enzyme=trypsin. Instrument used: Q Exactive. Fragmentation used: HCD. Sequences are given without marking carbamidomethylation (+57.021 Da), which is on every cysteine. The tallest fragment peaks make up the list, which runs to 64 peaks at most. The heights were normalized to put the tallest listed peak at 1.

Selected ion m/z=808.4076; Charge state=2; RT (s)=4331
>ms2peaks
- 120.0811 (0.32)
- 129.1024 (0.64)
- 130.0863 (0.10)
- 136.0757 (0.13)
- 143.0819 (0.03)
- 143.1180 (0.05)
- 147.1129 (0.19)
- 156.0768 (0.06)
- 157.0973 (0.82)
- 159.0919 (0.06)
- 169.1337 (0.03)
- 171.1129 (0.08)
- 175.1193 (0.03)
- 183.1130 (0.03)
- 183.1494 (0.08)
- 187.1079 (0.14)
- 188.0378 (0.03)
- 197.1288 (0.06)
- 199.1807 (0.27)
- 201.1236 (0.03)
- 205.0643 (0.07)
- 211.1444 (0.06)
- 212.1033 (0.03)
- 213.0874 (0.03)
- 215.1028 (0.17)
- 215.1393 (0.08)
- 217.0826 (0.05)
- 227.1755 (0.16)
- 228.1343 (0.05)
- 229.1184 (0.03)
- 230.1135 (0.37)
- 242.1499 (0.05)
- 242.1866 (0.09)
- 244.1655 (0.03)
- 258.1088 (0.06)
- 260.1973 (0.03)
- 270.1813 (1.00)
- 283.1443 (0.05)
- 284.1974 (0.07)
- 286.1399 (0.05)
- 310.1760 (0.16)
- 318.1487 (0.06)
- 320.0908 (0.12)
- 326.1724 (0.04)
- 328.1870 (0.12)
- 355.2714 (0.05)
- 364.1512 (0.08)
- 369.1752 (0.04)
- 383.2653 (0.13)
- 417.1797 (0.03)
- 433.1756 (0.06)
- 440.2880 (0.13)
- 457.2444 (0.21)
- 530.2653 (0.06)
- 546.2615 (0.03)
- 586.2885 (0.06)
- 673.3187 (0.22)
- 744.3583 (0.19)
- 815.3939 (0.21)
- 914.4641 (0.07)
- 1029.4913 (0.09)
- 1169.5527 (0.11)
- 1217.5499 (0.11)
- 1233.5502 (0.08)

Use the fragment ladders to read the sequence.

The precursor at m/z 808.4076, charge 2+, has a neutral mass of 1614.801 Da.

y series, read from the C-terminus, starting from water plus a proton (19.018):
y1 147.1129: +128.0951 = K
y2 310.1760: +163.0631 = Y
y3 457.2444: +147.0684 = F
y4 586.2885: +129.0441 = E
y5 673.3187: +87.0302 = S
y6 744.3583: +71.0396 = A
y7 815.3939: +71.0356 = A
y8 914.4641: +99.0702 = V
y9 1029.4913: +115.0272 = D
y11 1233.5502: +204.0589 = tentatively G + M(+15.99), order unknown
Last y -> MH+ (whole peptide): 382.26 = residues left unassigned

Starting from a proton (1.007), the b series reads from the N-terminus:
b ion 157.0973: +156.0900 = tentatively R, or G + V, order unknown
b ion 270.1813: +113.0840 = L/I
b ion 383.2653: +113.0840 = L/I
b ion 440.2880: +57.0227 = G

Between the cleavages of b 440.2880 and y 1029.4913, by the precursor mass: 147.04 = M(+15.99)

From these steps alone: [156.0900 Da]LLGM[+15.9949]DVAASEFYK. L is written for L/I.

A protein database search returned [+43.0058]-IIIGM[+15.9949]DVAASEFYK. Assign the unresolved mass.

[+43.0058]-I weighs 156.090, for the gap of 156.0900.
Whole peptide: calculated 1614.796 Da, measured 1614.801.

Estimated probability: 90%
Peak identities: 120.0811 [immonium F], 129.1024 [a1+], 130.0863 [y1-NH3+], 136.0757 [immonium Y], 143.0819 [internal AA], 143.1180 [internal IG-CO], 147.1129 [y1+], 157.0973 [b1+], 171.1129 [internal IG], 187.1079 [internal DV-CO], 199.1807 [internal II-CO], 205.0643 [internal GM[+15.9949]], 212.1033 [internal AAS-H2O], 215.1028 [internal DV], 217.0826 [internal SE], 227.1755 [internal II], 230.1135 [internal AAS], 242.1499 [internal VAA], 242.1866 [a2+], 270.1813 [b2+], 284.1974 [internal IIG], 286.1399 [internal DVA], 310.1760 [y2+], 318.1487 [internal IGM[+15.9949]], 320.0908 [internal GM[+15.9949]D], 355.2714 [a3+], 364.1512 [internal SEF], 383.2653 [b3+], 433.1756 [internal IGM[+15.9949]D], 440.2880 [b4+], 457.2444 [y3+], 586.2885 [y4+], 673.3187 [y5+], 744.3583 [y6+], 815.3939 [y7+], 914.4641 [y8+], 1029.4913 [y9+], 1169.5527 [y11-CH4SO+], 1233.5502 [y11+]